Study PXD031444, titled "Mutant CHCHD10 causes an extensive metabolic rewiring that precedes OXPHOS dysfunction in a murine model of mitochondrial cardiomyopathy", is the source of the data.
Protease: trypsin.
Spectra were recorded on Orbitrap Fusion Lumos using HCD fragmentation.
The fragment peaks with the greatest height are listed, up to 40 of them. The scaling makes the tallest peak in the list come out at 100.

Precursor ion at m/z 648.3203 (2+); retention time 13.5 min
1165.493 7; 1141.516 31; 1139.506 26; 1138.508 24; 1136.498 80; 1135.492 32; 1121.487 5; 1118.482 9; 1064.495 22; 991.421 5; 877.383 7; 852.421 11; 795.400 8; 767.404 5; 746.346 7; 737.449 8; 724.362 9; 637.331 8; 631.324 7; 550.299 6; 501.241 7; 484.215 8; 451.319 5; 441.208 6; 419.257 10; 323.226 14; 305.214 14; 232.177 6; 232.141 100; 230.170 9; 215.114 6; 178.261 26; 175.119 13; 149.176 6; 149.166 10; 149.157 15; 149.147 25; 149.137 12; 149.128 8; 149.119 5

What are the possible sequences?
(+304.21)-NMSSAGPDGR (0.99)

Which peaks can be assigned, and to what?
175.119,y1
215.114,y2-NH3
232.141,y2
305.214,whole tag
419.257,b1
484.215,y5-NH3
501.241,y5
550.299,b2
637.331,b3
724.362,b4
746.346,y8
767.404,a5
795.400,b5
852.421,b6
877.383,y9
1064.495,b8